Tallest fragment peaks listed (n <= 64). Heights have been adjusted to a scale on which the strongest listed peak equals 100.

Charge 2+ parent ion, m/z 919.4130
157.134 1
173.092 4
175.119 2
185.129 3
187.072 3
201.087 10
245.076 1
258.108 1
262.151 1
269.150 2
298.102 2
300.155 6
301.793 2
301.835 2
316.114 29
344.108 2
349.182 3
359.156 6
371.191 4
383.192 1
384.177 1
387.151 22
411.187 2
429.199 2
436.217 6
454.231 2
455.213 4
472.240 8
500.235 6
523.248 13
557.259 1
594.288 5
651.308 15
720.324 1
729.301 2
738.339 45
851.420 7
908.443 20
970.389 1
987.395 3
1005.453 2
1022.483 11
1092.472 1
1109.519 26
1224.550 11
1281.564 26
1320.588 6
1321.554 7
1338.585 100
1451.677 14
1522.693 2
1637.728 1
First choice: AEDALGGDSNGISGASSSSR
ID confidence: 99%
Chemical formula: C70H116N24O34
Explained intensity: 94%
Bonds covered: 18 of 19
Protein: Uncharacterized protein (SMACR_03215, A0A8S9A5P8)
Order taken from the database: A1-E2
Assigned peaks: 175.119 y1, 262.151 y2, 349.182 y3, 436.217 y4, 523.248 y5, 594.288 y6, 651.308 y7, 738.339 y8, 851.420 y9, 908.443 y10, 1022.483 y11, 1109.519 y12, 1224.550 y13, 1281.564 y14, 1338.585 y15, 1451.677 y16, 1522.693 y17, 1637.728 y18, 201.087 b2, 316.114 b3, 387.151 b4, 500.235 b5, 557.259 b6, 729.301 b8, 987.395 b11, 720.324 y8-H2O, 1005.453 y11-NH3, 1320.588 y15-H2O, 1321.554 y15-NH3, 298.102 b3-H2O, 173.092 a2, 359.156 a4, 472.240 a5, 157.134 internal-AL-CO, 185.129 internal-AL, 187.072 internal-DA, 245.076 internal-ED, 300.155 internal-DAL, 429.199 internal-EDAL

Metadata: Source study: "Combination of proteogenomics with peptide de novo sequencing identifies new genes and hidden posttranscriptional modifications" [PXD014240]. The analysed material came from Sordaria macrospora. Sample conditions: strain: R19027 (wild type); genotype: wild type; genome: PRJNA391581; material: mycelium; time: 7 days; medium: BMM liquid medium; method: trypsin digestion, pH 8. Protease: trypsin.